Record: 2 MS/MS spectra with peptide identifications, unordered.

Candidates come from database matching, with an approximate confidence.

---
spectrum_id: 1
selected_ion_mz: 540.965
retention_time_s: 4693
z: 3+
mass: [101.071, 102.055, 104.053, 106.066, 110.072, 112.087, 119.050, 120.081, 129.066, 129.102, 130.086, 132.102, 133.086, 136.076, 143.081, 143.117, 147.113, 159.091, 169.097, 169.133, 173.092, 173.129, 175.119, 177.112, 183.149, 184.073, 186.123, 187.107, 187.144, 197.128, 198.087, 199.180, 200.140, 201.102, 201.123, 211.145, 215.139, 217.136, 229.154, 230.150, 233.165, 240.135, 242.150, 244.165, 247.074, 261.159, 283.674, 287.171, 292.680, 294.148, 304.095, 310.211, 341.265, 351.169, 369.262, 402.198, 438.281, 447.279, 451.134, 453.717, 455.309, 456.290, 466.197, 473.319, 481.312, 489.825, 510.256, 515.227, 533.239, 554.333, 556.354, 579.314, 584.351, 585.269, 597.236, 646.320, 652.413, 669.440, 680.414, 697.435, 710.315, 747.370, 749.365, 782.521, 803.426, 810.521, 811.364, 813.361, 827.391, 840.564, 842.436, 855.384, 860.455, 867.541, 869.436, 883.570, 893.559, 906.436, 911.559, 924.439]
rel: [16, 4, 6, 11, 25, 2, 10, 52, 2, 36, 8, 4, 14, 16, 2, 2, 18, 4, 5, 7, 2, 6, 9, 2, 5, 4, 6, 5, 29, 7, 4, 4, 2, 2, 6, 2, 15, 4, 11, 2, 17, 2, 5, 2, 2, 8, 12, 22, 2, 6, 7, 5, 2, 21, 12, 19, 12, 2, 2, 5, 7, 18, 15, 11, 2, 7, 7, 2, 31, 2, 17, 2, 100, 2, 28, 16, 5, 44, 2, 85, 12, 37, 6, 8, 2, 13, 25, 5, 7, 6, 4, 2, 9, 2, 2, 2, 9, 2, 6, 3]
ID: RIVSQLLTLMDGM[+15.9949]K
Estimated confidence: 0.99
Ion assignments: 147.113 = y1 +K; 294.148 = y2 +M[+15.9949]; 351.169 = y3 +G; 466.197 = y4 +D; 597.236 = y5 +M; 710.315 = y6 +L; 811.364 = y7 +T; 924.439 = y8 +L; 369.262 = b3 +RIV; 456.290 = b4 +S; 584.351 = b5 +Q; 292.680 = b5++; 697.435 = b6 +L; 810.521 = b7 +L; 911.559 = b8 +T; 129.102 = y1-H2O; 130.086 = y1-NH3; 230.150 = y2-CH4SO; 287.171 = y3-CH4SO; 402.198 = y4-CH4SO; 533.239 = y5-CH4SO; 646.320 = y6-CH4SO; 747.370 = y7-CH4SO; 860.455 = y8-CH4SO; 906.436 = y8-H2O; 453.717 = y8-H2O++; 438.281 = b4-H2O; 283.674 = b5-H2O++; 680.414 = b6-NH3; 893.559 = b8-H2O; 447.279 = b8-H2O++; 341.265 = a3; 556.354 = a5; 669.440 = a6; 782.521 = a7; 883.570 = a8; 304.095 = internal MDG; 451.134 = internal MDGM[+15.9949]; 101.071 = imm Q; 104.053 = imm M; 112.087 = imm R-NH3

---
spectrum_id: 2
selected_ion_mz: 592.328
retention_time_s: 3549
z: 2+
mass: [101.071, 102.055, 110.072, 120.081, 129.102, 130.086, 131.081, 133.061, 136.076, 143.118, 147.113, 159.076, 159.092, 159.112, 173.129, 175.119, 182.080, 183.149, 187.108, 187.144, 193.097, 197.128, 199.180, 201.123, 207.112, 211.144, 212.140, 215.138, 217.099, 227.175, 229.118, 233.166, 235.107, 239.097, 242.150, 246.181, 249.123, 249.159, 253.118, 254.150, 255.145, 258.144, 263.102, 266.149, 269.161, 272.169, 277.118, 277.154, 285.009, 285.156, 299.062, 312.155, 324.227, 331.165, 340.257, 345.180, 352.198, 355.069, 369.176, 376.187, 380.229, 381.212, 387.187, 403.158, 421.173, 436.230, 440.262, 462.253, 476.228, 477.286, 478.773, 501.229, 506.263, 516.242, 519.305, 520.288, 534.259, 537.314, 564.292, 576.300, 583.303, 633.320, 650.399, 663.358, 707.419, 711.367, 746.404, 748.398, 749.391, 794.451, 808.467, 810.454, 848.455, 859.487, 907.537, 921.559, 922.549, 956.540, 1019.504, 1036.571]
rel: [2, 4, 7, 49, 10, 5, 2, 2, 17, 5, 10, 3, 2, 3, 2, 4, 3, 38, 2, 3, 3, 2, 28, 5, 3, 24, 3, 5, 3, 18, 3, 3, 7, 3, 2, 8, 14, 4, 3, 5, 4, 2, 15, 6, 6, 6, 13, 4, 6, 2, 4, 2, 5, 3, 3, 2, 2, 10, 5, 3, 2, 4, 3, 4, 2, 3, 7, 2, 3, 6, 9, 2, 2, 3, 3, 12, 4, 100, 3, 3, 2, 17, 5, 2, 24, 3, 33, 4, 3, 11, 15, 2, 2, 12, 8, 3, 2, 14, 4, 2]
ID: FDLTGIPPAPR
Estimated confidence: 0.95
Ion assignments: 175.119 = y1 +R; 272.169 = y2 +P; 440.262 = y4 +PA; 537.314 = y5 +P; 269.161 = y5++; 650.399 = y6 +I; 707.419 = y7 +G; 808.467 = y8 +T; 921.559 = y9 +L; 1036.571 = y10 +D; 263.102 = b2 +FD; 376.187 = b3 +L; 534.259 = b5 +TG; 255.145 = y2-NH3; 520.288 = y5-NH3; 516.242 = b5-H2O; 235.107 = a2; 506.263 = a5; 266.149 = internal PPA; 387.187 = internal DLTG; 120.081 = imm F

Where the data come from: Sampled organism(s): Drosophila melanogaster. Cleaved with trypsin. The measurements used Q Exactive as the mass spectrometer and HCD for fragmentation.